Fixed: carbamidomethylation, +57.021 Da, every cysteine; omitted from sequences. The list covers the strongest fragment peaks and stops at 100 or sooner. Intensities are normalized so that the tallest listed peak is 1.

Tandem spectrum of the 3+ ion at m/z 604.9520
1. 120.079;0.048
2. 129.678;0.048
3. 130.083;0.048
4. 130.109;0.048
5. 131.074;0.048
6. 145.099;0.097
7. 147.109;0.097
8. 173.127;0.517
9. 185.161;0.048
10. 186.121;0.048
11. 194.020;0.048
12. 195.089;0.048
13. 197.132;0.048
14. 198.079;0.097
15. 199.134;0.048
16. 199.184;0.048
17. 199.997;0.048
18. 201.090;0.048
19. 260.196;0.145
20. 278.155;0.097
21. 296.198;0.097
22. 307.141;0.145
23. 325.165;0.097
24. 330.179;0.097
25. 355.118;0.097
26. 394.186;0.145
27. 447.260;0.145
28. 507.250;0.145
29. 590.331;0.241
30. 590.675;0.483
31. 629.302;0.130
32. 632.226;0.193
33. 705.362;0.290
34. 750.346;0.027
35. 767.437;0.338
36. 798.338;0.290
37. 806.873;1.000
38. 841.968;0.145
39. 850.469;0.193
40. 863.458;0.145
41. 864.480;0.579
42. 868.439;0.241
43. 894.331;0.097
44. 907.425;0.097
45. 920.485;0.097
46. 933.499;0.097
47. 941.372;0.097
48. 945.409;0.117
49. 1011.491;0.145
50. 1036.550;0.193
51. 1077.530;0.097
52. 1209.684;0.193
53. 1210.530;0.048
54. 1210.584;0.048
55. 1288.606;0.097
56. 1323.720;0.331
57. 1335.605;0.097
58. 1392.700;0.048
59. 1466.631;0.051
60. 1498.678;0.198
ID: SLNYCGHIYTPISCK (secure)
PTMs: only the fixed ones | Molecular formula: C79H121N21O24S2 | Monoisotopic mass: 1811.8335 Da | Precursor mass error: +0.4 ppm | Backbone bonds with an ion: 7 of 14 | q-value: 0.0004 | Protein match: Ubiquitin carboxyl-terminal hydrolase 7 (USP7, F1RKZ6) | Residues whose order the peaks leave open: S1-L2, C5-I8, T10-P11, I12-S13, C14-K15
Labelled peaks: 173.127 [a2]; 307.141 [y2]; 355.118 [internal CGH]; 507.250 [y4]; 705.362 [y6]; 798.338 [y13-NH3++]; 806.873 [y13++]; 868.439 [y7]; 945.409 [b8]; 1335.605 [y11]; 1498.678 [y12]

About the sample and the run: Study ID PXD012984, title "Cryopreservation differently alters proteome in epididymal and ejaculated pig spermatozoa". The sample was obtained from Sus scrofa domesticus. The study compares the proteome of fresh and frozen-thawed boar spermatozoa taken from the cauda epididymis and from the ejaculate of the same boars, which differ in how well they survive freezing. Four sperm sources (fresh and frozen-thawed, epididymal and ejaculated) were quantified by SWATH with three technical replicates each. Experimental condition: material: spermatozoa. Proteins were proteolysed with trypsin. Measurements were performed with TripleTOF 5600 as the instrument.